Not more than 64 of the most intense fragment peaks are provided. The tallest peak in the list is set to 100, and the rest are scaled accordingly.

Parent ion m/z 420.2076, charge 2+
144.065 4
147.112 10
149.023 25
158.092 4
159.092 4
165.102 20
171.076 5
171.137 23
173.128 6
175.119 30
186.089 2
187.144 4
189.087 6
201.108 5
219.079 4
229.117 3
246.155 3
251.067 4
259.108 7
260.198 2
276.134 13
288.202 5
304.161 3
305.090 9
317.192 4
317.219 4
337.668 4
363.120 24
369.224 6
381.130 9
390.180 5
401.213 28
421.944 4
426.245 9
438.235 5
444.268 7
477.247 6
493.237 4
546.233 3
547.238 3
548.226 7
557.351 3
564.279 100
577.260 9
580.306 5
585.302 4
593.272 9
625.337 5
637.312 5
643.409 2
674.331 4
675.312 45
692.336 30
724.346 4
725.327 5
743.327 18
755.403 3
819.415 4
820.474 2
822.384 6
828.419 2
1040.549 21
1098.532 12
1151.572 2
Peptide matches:
* FQSC(+57.02)GIK (confidence 99%)
Formula: C36H58N10O11S | Calculated monoisotopic mass: 838.4007 Da | Intensity explained: 37% | Bond coverage: 6 of 6 | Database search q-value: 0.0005 | Source protein: Hepatocyte growth factor-like protein (MST1, P26927) | Organism: Homo sapiens | Neutral mass: 838.401 Da | Residues whose order the peaks leave open: none
Annotation: y(5) = 564.279, y(6)-17 = 675.312, y(6) = 692.336, b(2) = 276.134, y(1) = 147.112, internal-SC(+57.02)G = 305.090, b(2)-17 = 259.108, y(4) = 477.247, y(6)-18 = 674.331, y(3) = 317.219, y(6)-18(2+) = 337.668, y(2) = 260.198

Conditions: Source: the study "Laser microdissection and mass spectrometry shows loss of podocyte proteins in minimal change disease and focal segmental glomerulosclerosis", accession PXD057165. Sample origin: Homo sapiens. The sample: material: kidney glomeruli (laser-microdissected, FFPE biopsy); clinical group: membranous nephropathy. Digestion enzyme: trypsin. The instrument used was Q Exactive.